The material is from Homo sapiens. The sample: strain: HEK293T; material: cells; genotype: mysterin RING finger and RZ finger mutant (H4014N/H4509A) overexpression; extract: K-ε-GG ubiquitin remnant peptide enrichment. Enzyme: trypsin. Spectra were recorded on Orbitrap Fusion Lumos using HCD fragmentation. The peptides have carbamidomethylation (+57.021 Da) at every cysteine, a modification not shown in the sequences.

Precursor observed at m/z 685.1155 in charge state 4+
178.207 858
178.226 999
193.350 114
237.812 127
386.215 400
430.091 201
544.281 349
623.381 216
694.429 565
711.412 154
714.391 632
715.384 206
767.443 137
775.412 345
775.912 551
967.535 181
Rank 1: K[GG]GPLIAPGPDGAPAK[GG]GDGPVGLGTPGGR 0.35
Peak identities:
mz,ion
386.215,y4
544.281,y6
623.381,b5
694.429,b6
714.391,y8
775.412,y16++
775.912,y16++ isotope
967.535,y11